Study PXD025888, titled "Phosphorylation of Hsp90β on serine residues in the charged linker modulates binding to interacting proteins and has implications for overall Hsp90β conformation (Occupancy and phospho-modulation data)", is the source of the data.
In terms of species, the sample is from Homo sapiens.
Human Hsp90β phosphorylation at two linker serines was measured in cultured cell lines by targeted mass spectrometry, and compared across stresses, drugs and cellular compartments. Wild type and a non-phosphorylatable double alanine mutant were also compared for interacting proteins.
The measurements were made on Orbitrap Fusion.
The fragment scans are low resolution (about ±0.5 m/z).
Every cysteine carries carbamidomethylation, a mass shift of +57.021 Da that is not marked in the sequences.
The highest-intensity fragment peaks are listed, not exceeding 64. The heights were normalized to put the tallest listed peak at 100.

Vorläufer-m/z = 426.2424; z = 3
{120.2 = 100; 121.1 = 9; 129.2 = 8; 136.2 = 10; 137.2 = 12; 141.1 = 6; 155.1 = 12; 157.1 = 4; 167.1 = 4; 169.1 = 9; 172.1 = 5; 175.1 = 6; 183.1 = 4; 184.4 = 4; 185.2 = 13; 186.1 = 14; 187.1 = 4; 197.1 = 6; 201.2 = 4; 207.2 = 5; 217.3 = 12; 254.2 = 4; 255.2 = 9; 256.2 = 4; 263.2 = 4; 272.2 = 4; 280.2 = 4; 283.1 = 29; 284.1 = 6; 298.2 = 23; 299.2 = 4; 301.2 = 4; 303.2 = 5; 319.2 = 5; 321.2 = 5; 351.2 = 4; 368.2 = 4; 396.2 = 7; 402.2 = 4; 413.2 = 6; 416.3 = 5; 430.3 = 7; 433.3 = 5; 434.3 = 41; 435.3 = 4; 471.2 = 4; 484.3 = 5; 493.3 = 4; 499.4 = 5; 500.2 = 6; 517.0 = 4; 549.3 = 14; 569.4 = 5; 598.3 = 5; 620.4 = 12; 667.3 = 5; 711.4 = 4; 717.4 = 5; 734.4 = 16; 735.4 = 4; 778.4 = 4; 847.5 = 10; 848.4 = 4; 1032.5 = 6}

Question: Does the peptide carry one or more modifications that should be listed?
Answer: Yes: a heavy SILAC label on R10 and a heavy SILAC label on K11.

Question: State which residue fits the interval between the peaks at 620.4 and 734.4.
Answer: That is a gap of 114.0, so it matches asparagine (N) (residue mass 114.0).

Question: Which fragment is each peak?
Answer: imm. F (120.2); y1-H2O+ (137.2); y1+ (155.1); b5++ (272.2); y7+++ (283.1); y2-H2O+ (303.2); y2+ (321.2); a4+ (402.2); y3-H2O+ (416.3); b4+ (430.3); y3+ (434.3); y3+ iso1 (435.3); y9++ (517.0); y4+ (549.3); y5+ (620.4); b7-NH3+ (711.4); y6-NH3+ (717.4); y6+ (734.4); y6+ iso1 (735.4); y7+ (847.5); y7+ iso1 (848.4); y9+ (1032.5)

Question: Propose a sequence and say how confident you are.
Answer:
* FPGQLNADLR[+10.0083]K[+8.0142], probability 99%

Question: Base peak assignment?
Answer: What appears at m/z 120.2 is imm. F, namely the immonium ion of phenylalanine.